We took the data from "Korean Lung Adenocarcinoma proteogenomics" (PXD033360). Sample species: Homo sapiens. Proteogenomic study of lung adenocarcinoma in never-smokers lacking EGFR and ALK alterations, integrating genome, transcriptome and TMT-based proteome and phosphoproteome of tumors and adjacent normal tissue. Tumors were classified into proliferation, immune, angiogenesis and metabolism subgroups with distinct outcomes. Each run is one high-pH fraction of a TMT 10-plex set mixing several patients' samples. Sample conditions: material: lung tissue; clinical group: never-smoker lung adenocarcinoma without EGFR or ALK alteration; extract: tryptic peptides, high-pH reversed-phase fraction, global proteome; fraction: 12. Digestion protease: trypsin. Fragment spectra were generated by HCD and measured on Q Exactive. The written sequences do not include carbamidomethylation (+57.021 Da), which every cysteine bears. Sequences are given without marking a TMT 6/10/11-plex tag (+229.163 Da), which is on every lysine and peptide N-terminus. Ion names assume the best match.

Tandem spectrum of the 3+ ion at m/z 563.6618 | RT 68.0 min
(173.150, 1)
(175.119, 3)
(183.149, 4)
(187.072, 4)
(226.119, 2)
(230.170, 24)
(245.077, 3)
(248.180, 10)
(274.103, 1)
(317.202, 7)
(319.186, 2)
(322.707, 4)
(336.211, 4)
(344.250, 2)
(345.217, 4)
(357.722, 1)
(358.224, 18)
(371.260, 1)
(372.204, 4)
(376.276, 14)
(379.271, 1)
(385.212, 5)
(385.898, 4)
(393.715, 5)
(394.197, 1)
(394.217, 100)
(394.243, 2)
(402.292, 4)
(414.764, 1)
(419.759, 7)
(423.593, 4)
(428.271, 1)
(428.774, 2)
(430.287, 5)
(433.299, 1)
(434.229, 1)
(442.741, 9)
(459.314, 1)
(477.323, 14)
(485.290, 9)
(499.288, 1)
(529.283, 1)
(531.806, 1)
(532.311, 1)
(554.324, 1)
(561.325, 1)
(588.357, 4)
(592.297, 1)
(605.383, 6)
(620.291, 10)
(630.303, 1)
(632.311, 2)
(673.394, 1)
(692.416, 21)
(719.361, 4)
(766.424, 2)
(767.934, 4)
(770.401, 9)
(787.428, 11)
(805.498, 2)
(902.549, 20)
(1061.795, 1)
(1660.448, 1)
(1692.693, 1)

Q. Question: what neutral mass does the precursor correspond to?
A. In daltons, 1687.964, from (m/z − 1.00728) × 3.

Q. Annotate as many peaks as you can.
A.
230.170 → cleaved tag
274.103 → internal GTD
376.276 → y1
385.212 → b5-18^2
394.217 → b5^2
394.243 → y5-18^2
434.229 → b6-17^2
442.741 → b6^2
459.314 → y2-18
477.323 → y2
499.288 → b7^2
554.324 → b3-17
588.357 → y3-17
605.383 → y3
692.416 → y4
770.401 → b5-17
787.428 → b5
805.498 → y5
902.549 → y6

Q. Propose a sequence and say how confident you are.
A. RQGTDPISQTK (prob. 0.99)

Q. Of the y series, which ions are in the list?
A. y1, y2, y3, y4, y5 and y6.

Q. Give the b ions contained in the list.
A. b5, b6 and b7.